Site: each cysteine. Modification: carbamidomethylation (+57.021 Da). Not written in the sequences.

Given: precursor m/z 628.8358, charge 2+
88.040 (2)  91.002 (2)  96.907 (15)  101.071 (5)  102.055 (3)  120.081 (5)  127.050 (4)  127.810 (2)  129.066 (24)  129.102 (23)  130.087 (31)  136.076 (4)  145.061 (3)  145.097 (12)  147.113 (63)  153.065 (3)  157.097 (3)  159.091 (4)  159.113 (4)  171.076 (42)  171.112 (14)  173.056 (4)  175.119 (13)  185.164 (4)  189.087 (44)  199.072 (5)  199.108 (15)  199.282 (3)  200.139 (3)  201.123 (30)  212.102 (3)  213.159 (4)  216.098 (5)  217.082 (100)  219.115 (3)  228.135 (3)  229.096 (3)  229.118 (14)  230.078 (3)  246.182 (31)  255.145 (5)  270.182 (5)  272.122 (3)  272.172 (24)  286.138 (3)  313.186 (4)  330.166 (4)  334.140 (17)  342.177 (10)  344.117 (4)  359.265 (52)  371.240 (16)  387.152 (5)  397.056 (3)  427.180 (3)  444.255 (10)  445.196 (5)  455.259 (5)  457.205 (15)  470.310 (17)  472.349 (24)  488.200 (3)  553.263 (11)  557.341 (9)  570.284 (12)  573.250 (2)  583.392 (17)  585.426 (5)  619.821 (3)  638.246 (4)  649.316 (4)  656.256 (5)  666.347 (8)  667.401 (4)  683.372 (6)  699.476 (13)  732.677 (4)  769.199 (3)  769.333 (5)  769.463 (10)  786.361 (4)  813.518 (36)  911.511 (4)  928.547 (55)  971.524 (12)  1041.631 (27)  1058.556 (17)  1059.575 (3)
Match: TPSSDWLVVPR
Conf.: 99%
Mods: none; Mass error: +0.8 ppm; Residues whose order the peaks leave open: T1-P2, S4-D5
Assignments:
88.040 Imm-D
159.091 Imm-W
171.112 a2
175.119 y1
199.108 b2
255.145 y2-NH3
272.172 y2
286.138 b3
371.240 y3
470.310 y4
488.200 b5
583.392 y5
619.821 parent-H2O++
656.256 b6-H2O
769.463 y6
971.524 y8
1058.556 y9

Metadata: Stable isotope probing with 13C-bicarbonate combined with metaproteomics was used to follow carbon transfer from the cyanobacterium Candidatus Phormidium alkaliphilum to heterotrophic members of an alkaliphilic soda-lake consortium. Cultures from a stirred photobioreactor received 2% 13C bicarbonate under a 16:8 h light:dark cycle. Samples were taken initially and at the end of each day and night over two days. The sample: organism: cyanobacterial consortium (Candidatus Phormidium alkaliphilum with heterotrophic bacteria); material: cell pellet; treatment: 13C-bicarbonate (2% 13C); setting: stirred photobioreactor, 16:8 h light:dark. Cleaved with trypsin. Peptides were fragmented with HCD and the spectra were recorded on Q Exactive.